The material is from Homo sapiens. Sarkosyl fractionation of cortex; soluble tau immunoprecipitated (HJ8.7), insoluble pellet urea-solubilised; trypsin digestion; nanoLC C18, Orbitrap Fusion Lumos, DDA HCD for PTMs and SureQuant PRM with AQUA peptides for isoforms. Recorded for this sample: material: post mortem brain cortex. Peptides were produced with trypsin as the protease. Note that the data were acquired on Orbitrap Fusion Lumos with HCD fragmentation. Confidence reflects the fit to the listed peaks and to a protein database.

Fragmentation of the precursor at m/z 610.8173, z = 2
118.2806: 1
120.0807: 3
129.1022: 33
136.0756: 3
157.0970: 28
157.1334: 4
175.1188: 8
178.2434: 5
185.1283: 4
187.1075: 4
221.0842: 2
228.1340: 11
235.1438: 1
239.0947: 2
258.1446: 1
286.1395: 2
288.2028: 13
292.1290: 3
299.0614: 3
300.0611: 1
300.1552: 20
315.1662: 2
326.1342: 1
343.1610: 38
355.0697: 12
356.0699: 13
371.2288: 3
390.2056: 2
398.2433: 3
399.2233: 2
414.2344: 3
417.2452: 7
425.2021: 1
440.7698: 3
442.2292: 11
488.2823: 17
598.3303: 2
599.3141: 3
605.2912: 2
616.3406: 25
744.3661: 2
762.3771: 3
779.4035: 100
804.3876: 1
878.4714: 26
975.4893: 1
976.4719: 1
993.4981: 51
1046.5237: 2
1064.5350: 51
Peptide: [Carbamyl]-LADVYQAELR (0.80)
Precursor neutral mass: 1219.620 Da
Ions assigned: 129.1022: a1+; 136.0756: immonium Y; 157.0970: b1+; 175.1188: y1+; 228.1340: b2+; 286.1395: int(ADV); 288.2028: y2+; 292.1290: int(YQ); 315.1662: a3+; 343.1610: b3+; 390.2056: y6++; 414.2344: a4+; 417.2452: y3+; 442.2292: b4+; 488.2823: y4+; 598.3303: y5-H2O+; 599.3141: y5-NH3+; 605.2912: b5+; 616.3406: y5+; 762.3771: y6-NH3+; 779.4035: y6+; 804.3876: b7+; 878.4714: y7+; 975.4893: y8-H2O+; 976.4719: y8-NH3+; 993.4981: y8+; 1046.5237: b9+; 1064.5350: y9+